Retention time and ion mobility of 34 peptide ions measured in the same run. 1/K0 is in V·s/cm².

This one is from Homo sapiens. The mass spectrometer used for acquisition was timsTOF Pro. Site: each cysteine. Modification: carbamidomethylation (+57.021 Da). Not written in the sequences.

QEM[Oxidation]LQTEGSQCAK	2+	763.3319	20.3	1.013
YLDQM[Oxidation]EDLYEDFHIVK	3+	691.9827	70.0	0.944
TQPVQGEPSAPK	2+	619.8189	23.9	0.922
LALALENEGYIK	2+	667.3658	62.4	0.994
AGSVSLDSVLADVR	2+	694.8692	73.5	1.006
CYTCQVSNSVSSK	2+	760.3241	27.3	1.020
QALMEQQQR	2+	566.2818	20.2	0.882
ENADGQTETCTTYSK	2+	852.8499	20.8	1.039
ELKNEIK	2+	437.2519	9.4	0.802
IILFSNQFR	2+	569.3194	65.0	0.919
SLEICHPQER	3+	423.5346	25.8	0.778
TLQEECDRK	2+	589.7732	3.3	0.901
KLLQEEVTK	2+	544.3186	24.2	0.878
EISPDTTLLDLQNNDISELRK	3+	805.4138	74.1	1.025
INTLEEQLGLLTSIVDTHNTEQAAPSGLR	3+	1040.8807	98.3	1.081
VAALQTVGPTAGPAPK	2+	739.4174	42.6	1.003
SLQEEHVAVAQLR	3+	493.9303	39.1	0.812
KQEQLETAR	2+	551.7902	3.2	0.856
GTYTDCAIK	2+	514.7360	25.3	0.855
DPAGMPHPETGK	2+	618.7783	24.9	0.898
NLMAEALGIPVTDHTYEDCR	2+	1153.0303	71.0	1.264
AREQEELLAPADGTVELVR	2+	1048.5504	61.3	1.228
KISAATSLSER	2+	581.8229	22.3	0.925
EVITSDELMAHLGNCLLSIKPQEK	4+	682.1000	84.4	0.945
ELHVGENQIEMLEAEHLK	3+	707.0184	59.0	0.987
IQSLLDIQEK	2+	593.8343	54.7	0.927
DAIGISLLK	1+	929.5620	66.6	1.001
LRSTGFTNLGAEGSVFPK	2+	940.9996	67.9	1.161
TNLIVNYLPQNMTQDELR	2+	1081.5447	80.5	1.219
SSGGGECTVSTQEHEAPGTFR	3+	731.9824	31.3	0.915
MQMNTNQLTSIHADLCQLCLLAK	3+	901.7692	86.0	1.005
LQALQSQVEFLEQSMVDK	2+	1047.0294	86.6	1.211
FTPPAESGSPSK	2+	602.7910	27.1	0.898
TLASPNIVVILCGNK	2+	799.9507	77.8	1.083